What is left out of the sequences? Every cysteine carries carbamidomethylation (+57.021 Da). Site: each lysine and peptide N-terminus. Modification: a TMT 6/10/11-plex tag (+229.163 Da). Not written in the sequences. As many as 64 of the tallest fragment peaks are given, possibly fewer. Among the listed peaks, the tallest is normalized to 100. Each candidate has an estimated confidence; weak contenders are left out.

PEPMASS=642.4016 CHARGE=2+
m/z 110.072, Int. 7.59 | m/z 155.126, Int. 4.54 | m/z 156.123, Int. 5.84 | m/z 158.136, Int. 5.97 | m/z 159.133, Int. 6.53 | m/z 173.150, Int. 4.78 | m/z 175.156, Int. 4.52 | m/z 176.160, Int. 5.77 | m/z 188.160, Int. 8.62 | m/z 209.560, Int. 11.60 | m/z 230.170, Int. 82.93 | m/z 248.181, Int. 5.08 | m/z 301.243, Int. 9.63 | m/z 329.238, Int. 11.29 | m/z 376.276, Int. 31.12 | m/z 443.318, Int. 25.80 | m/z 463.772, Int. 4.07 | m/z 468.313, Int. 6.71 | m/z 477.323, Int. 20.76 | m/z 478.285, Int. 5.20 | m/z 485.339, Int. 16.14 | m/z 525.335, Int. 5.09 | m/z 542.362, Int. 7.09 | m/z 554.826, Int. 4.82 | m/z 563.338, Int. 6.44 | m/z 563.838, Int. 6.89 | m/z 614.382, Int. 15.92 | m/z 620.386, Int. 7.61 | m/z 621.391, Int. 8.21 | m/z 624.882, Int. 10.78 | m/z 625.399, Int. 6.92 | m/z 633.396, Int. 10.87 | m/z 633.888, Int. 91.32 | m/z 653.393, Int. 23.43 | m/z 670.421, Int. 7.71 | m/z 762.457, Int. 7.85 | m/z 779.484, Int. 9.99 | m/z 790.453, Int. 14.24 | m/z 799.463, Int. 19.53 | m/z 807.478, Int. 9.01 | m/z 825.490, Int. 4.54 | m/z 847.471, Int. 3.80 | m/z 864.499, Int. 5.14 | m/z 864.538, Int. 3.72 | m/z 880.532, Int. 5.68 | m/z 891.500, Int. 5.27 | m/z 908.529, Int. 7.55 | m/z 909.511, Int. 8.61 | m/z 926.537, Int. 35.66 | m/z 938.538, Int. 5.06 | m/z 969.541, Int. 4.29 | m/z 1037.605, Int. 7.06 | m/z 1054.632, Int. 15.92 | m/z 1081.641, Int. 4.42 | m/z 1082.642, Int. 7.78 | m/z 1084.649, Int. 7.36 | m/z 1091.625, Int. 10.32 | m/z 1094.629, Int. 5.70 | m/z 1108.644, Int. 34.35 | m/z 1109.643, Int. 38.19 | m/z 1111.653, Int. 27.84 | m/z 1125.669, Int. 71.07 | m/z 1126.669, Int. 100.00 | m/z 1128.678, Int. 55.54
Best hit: VRGQHTK (prob. 99%)
Modifications: only the fixed ones; Chemical formula: C50[13C]8H100N16[15N]2O14; Intensity explained: 42%; Backbone bonds with an ion: 6 of 6; Protein: Small ribosomal subunit protein uS13 (RPS18, P62269); Protein positions: 131-137; Taxon: Homo sapiens; Observed mass: 1282.789 Da; Residues whose order the peaks leave open: none
Peak assignments: y1 at 376.276, y2 at 477.323, y3 at 614.382, y5 at 799.463, y6++ at 478.285, b1 at 329.238, b2 at 485.339, b3 at 542.362, b4 at 670.421, b5 at 807.478, b6 at 908.529, y6-NH3 at 938.538, b2-NH3 at 468.313, b3-NH3 at 525.335, b4-NH3 at 653.393, b5-NH3 at 790.453, b6-NH3 at 891.500, a1 at 301.243, a5 at 779.484, a6 at 880.532, precursor-H2O++ at 633.396, precursor-NH3++ at 633.888, immonium H at 110.072, intact tag at 230.170

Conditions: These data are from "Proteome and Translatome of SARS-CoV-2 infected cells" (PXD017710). The specimen is from Homo sapiens. Recorded for this sample: run type: fraction series; material: cells; fraction: 6. Proteins were proteolysed with trypsin. Mass spectrometer Q Exactive HF, fragmentation HCD.